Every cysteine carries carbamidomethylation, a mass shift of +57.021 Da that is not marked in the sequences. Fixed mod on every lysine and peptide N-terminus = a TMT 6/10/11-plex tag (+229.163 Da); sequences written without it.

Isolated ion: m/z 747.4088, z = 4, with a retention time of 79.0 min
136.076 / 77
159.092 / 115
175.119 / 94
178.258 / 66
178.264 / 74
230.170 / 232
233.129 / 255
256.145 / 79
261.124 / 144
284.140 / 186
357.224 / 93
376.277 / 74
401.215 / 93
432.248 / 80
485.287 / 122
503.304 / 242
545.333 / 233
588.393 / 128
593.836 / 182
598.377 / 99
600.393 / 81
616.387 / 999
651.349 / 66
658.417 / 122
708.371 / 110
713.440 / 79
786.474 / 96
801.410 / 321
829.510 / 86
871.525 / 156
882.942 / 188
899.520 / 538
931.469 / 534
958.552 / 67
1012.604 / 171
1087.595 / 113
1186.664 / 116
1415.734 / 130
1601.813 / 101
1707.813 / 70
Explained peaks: 136.08 Y immonium; 159.09 W immonium; 175.12 y1; 230.17 intact tag; 233.13 int PY-CO; 256.15 int PW-CO; 261.12 int PY; 284.14 int PW; 401.22 y3; 503.30 b3; 588.39 a4; 593.84 y8++; 598.38 b4-H2O; 616.39 b4; 651.35 y9++; 708.37 y10++; 713.44 b5; 801.41 y11++; 829.51 y5; 871.53 a6; 882.94 y12++; 899.52 b6; 931.47 y13++; 958.55 y6; 1012.60 b7; 1087.60 y7; 1186.66 y8; 1415.73 y10; 1601.81 y11
ID: VSSLPWLLPYWNDVEEAKPER 99%
Calculated monoisotopic mass: 2985.6006 Da | Intensity explained: 84% | Cleavages seen: 16 of 20 | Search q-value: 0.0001 | Measured neutral mass: 2985.606 Da

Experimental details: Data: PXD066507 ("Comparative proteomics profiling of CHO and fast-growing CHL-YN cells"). Sample from Cricetulus griseus. Sample details: tmt channels: CHO-K1-IgG cells, CHL-YN-IgG cells, lung tissue (triplicates); fraction: 24. The peptides result from digestion with trypsin. Acquisition: HCD on Orbitrap Fusion Lumos.